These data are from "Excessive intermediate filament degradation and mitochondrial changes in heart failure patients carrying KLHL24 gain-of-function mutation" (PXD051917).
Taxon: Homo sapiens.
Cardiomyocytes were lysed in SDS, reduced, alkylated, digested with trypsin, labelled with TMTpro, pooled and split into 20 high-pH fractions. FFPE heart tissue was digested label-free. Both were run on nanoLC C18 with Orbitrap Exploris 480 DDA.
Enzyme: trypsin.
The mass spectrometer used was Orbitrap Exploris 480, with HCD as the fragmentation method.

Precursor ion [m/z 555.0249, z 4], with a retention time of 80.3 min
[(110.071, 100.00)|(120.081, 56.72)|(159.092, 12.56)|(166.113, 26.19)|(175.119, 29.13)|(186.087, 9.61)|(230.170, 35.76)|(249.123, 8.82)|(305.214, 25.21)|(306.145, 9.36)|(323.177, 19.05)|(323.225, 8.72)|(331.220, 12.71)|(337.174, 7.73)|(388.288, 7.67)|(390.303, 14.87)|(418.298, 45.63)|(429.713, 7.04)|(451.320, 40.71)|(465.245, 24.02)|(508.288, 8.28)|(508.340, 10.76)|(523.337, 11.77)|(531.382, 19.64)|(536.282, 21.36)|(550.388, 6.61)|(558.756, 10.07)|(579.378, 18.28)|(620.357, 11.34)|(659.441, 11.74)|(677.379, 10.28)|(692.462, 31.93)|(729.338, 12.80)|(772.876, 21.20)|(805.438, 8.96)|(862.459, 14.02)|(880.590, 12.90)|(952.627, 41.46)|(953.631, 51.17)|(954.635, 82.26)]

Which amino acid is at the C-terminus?
Arginine [R].

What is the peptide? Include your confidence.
{"(+304.21)-C(+57.02)AHGQEELNEWLDRR": "99%"}

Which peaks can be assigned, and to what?
immonium H = 110.071; immonium W = 159.092; y2++ = 166.113; y1+ = 175.119; cleaved tag = 305.214; y2+ = 331.220; b3++ = 337.174; b5++ = 429.713; b1+ = 465.245; a2+ = 508.288; b2+ = 536.282; b7++ = 558.756; y12++ = 772.876

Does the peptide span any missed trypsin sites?
Missed cleavage count: 1; located after R14.

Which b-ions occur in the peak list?
b1, b2, b3, b5 and b7.

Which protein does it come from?
Zinc finger CCCH domain-containing protein 7B (ZC3H7B, Q9UGR2), residues 909 to 923.